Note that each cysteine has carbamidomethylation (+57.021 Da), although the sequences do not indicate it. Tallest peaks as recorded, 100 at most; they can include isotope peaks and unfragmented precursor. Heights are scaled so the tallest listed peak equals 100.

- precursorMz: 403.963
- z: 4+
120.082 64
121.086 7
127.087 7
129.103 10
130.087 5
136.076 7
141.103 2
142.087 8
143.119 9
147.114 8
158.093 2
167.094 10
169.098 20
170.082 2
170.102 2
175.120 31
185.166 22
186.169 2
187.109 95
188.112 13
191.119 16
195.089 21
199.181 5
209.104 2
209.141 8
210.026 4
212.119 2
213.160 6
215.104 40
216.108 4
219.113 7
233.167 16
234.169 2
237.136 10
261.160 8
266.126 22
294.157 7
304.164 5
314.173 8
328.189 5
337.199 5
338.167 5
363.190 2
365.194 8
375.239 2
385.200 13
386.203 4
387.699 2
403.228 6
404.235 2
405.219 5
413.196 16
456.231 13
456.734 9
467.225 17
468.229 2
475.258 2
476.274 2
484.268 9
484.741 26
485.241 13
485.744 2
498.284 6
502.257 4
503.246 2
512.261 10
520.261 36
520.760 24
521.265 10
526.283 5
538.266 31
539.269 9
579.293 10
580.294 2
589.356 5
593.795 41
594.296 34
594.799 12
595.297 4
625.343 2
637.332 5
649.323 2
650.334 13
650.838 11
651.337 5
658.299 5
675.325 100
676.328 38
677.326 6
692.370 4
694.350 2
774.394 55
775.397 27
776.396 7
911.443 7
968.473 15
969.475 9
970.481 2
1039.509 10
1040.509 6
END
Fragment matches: 675.325 [y5] | 187.109 [a2] | 120.082 [F immonium] | 774.394 [y6] | 593.795 [y10++] | 215.104 [b2] | 676.328 [y5 M+1] | 520.261 [y9++] | 594.296 [y10++ M+1] | 538.266 [y4] | 175.120 [y1] | 775.397 [y6 M+1] | 484.741 [y8++] | 520.760 [y9++ M+1] | 266.126 [int. AGH] | 185.166 [int. VI-CO] | 195.089 [int. GH] | 467.225 [y3] | 413.196 [int. FAGH] | 233.167 [int. IF-CO] | 191.119 [int. FA-CO] | 968.473 [y8] | 456.231 [y7++] | 650.334 [y11++] | 485.241 [y8++ M+1] | 188.112 [a2 M+1] | 594.799 [y10++ M+2] | 650.838 [y11++ M+1] | 237.136 [int. HV] | 1039.509 [y9] | 521.265 [y9++ M+2] | 167.094 [int. GH-CO] | 539.269 [y4 M+1] | 969.475 [y8 M+1] | 456.734 [y7++ M+1] | 261.160 [int. IF] | 365.194 [int. AGHV] | 314.173 [b3] | 209.141 [int. HV-CO] | 294.157 [int. GHV] | 121.086 [F immonium M+1] | 219.113 [int. FA] | 776.396 [y6 M+2] | 136.076 [Y immonium] | 1040.509 [y9 M+1] | 677.326 [y5 M+2] | 213.160 [int. VI] | 658.299 [y5-NH3] | 304.164 [y2] | 651.337 [y11++ M+2] | 338.167 [y5++] | 328.189 [int. DVI] | 595.297 [y10++ M+3] | 216.108 [b2 M+1] | 468.229 [y3 M+1] | 209.104 [int. HA] | 485.744 [y8++ M+2] | 186.169 [int. VI-CO M+1] | 970.481 [y8 M+2] | 387.699 [y6++] | 475.258 [int. DVIF] | 158.093 [y1-NH3] | 234.169 [int. IF-CO M+1]
Match: VDVIFAGHVHAYER - confident, 99%
PTMs: none | Formula: C74H109N21O20 | Matched intensity: 84% | Bond coverage: 12 of 13 | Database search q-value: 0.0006 | Stretches of unproven order: V1-D2

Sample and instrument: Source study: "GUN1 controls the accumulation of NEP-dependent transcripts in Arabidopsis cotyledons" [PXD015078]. The sample derives from Arabidopsis thaliana. Sample details: strain: Col-0; genotype: wild type; material: seedlings (cotyledons); treatment: lincomycin; time: 6 days after sowing; extract: soluble protein fraction. Enzyme: trypsin. These spectra were measured on Q Exactive.